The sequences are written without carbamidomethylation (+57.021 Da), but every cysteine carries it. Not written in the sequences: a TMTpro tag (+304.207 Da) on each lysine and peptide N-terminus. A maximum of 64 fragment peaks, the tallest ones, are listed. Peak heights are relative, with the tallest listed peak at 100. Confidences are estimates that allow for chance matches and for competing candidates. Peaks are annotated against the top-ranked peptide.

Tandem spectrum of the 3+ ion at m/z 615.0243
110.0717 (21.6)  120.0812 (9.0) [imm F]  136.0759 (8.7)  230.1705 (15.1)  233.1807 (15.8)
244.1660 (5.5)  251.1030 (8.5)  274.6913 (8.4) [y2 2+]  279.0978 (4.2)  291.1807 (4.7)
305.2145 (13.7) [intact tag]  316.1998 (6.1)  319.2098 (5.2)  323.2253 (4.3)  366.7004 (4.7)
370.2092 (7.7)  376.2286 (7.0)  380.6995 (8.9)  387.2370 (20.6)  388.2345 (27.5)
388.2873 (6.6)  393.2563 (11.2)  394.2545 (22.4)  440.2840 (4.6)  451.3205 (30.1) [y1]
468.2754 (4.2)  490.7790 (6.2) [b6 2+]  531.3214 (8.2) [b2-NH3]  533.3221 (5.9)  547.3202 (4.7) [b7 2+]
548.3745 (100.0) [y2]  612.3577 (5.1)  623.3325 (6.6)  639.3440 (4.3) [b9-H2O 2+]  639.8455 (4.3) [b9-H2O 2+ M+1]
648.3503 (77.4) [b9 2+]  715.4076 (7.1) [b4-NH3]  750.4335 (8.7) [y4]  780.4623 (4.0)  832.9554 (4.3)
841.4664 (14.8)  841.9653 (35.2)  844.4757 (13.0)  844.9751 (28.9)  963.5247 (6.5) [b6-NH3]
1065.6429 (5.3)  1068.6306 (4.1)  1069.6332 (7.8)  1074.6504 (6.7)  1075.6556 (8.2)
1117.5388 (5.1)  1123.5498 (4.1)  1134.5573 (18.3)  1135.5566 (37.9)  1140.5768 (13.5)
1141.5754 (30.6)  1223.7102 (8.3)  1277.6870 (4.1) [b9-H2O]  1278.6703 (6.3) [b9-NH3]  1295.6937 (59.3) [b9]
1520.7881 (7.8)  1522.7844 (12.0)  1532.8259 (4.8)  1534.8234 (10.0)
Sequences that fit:
  SRPSFTISDPK 0.90
Mods: only the fixed ones; Formula: C70[13C]14H137N17[15N]4O24; Calculated monoisotopic mass: 1842.0496 Da; Bond coverage: 4 of 10; Source protein: tRNA-splicing endonuclease subunit Sen2 (TSEN2, Q8NCE0); Measured neutral mass: 1842.051 Da; Stretches of unproven order: S1-T6, S8-D9

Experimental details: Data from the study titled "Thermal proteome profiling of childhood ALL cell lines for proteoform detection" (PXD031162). The sample analysed here came from Homo sapiens. Experimental condition: material: cells; health: childhood B cell precursor acute lymphoblastic leukemia; extract: soluble protein after heat treatment; fraction: 56. Digest: trypsin. Tandem mass spectra were obtained on Q Exactive HF by means of HCD fragmentation.